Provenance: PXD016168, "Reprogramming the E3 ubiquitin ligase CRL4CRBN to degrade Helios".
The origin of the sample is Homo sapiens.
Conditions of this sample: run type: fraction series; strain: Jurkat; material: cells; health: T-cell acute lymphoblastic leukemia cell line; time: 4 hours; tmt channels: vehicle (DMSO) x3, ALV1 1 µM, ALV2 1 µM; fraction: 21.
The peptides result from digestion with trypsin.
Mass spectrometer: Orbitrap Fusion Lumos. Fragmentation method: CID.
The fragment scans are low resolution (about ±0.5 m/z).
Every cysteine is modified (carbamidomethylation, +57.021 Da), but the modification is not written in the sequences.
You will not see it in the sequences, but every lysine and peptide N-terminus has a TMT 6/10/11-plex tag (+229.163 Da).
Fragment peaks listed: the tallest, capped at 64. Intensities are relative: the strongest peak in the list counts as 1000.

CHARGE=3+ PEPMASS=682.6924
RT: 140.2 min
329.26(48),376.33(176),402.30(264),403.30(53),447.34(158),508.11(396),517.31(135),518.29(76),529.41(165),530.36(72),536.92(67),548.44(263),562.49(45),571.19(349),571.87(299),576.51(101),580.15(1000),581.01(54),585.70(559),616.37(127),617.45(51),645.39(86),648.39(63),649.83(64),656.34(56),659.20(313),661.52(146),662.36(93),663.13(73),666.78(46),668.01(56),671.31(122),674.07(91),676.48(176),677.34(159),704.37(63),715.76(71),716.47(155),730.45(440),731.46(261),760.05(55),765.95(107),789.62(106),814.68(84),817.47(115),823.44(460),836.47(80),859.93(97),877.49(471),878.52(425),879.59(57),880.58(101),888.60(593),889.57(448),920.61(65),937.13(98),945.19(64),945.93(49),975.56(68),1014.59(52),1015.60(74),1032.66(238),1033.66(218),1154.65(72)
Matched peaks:
- 402.30: y3 +NIR
- 517.31: y4 +D
- 616.37: y5 +V
- 730.45: y6 +N
- 877.49: y7 +F
- 508.11: y8²⁺ +H
- 580.15: y10²⁺ +SG
- 329.26: b1 +V
- 529.41: b3 +SI
- 676.48: b4 +F
- 888.60: b6 +PD
- 975.56: b7 +S
- 1032.66: b8 +G
- 585.70: b9²⁺ +H
- 659.20: b10²⁺ +F
- 576.51: b9-H2O²⁺
- 403.30: y3 13C
- 530.36: b3 13C
- 617.45: y5 13C
- 731.46: y6 13C
First choice: VSIFPDSGHFNVDNIR (confidence 99%)
Elemental formula: C89[13C]4H141N24[15N]O27
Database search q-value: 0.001
Source protein: T-complex protein 1 subunit theta (CCT8, P50990)
Organism: Homo sapiens
Observed mass: 2045.055 Da
Residues whose order the peaks leave open: S2-I3, P5-D6, N14-R16